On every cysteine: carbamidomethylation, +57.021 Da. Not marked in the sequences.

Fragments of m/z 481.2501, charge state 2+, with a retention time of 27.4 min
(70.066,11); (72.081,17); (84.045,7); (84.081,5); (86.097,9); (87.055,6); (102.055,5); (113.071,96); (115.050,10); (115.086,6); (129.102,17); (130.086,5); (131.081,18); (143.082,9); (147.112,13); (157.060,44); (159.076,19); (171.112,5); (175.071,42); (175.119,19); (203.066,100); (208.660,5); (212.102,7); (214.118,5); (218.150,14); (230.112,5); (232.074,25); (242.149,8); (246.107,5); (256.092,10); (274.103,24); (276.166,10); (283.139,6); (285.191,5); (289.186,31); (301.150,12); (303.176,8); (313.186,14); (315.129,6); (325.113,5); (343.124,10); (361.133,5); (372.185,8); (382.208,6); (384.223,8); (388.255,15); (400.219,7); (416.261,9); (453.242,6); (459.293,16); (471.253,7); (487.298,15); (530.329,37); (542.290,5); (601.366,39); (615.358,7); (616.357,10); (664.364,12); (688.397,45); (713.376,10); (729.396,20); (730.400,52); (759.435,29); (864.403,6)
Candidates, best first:
* SDASAAAVAAK (confidence 99%)
Molecular formula: C39H68N12O16
Matched intensity: 56%
Cleavages seen: 9 of 10
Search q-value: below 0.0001
Observed mass: 960.486 Da
Order not shown by the fragments: S1-D2
Peak labels:
72.081 → immonium V
84.081 → immonium K-17
115.086 → int AA-28
129.102 → y(1)-18
130.086 → y(1)-17
131.081 → int AS-28
143.082 → int AA
147.112 → y(1)
159.076 → int AS
171.112 → int AV
175.071 → a(2)
203.066 → b(2)
212.102 → int ASA-18
214.118 → int AAA
218.150 → y(2)
230.112 → int ASA
242.149 → int AAV
246.107 → a(3)
256.092 → b(3)-18
274.103 → b(3)
289.186 → y(3)
301.150 → int ASAA
313.186 → int AAAV
343.124 → b(4)-18
361.133 → b(4)
388.255 → y(4)
459.293 → y(5)
530.329 → y(6)
601.366 → y(7)
688.397 → y(8)
759.435 → y(9)

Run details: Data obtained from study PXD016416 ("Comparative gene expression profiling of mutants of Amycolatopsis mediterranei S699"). Sampled organism(s): Amycolatopsis mediterranei S699. The sample: material: cells. Proteolytic enzyme: trypsin. Acquisition instrument: Q Exactive.